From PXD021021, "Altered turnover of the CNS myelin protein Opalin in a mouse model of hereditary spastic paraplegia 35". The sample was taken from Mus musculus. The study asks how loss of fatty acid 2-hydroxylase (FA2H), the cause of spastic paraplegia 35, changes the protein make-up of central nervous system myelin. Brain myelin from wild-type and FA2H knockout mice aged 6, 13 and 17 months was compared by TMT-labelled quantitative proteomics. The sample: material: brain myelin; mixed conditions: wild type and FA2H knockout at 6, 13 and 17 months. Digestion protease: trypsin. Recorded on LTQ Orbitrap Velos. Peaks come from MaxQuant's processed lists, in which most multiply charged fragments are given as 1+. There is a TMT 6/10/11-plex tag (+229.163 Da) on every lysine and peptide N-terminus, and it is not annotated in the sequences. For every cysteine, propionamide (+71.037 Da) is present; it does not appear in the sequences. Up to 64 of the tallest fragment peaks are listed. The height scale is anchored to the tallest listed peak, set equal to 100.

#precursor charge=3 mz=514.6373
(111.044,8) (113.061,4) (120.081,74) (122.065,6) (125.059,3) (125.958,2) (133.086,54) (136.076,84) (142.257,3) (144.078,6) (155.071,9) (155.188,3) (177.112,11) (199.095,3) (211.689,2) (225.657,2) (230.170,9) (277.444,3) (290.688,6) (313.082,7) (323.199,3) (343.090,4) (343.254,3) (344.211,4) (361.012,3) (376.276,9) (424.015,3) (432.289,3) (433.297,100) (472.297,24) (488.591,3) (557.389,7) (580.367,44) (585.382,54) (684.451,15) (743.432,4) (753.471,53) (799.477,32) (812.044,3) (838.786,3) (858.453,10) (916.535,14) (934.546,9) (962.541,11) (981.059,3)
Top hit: LELVS[Formyl]YFGK
Conf.: 90%
Mods: formylation on S5
Elemental formula: C68[13C]8H118N12[15N]2O19
Precursor mass error: -0.4 ppm
Explained intensity: 69%
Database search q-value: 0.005
Taxon: Mus musculus
Measured neutral mass: 1540.890 Da
Ion assignments: y2 at 433.30; imm(Y) at 136.08; imm(F) at 120.08; b3 at 585.38; y3 at 580.37; b5 at 799.48; b2 at 472.30; b4 at 684.45; b6 at 962.54; y5 at 858.45; y1 at 376.28; intact tag at 230.17; a6 at 934.55; a3 at 557.39; y3^2 at 290.69; y4 at 743.43; b1 at 343.25